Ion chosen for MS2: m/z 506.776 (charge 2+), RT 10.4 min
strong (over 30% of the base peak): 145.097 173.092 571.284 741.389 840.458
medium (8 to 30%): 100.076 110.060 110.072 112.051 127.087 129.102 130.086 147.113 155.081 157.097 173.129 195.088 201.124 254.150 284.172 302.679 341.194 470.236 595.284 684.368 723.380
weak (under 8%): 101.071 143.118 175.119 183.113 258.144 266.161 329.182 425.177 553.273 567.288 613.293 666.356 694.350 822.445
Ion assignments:
ion	m/z
Imm-H	110.072
y1-H2O	129.102
y1-NH3	130.086
a2	145.097
y1	147.113
b2-H2O	155.081
internal VG	157.097
b2	173.092
internal TV-CO	173.129
internal TV-H2O	183.113
internal GH	195.088
internal TV	201.124
b3-H2O	254.150
internal TVG	258.144
y2-H2O	266.161
y2	284.172
b4	329.182
y3	341.194
internal TEGH	425.177
y4	470.236
y5-H2O	553.273
y5	571.284
y6-H2O	666.356
y6	684.368
y7-H2O	723.380
y7	741.389
y8-H2O	822.445
y8	840.458
Proposed peptides:
1) ATVGLTEGHK [99%]
Molecular formula: C43H73N13O15
Explained intensity: 82%
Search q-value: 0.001
Order taken from the database: A1-T2

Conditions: Methodological study of metaproteomics on mouse faeces, assessing sample preparation (with or without low speed centrifugation to remove debris) and data analysis strategies such as metagenome-derived versus single-organism databases and one- versus two-step searches. Metaproteome results are compared with metagenome taxonomy and function. Recorded for this sample: organism: mouse gut metagenome; material: faeces. The enzyme used for digestion was trypsin. Mass spectrometer Q Exactive HF, fragmentation HCD.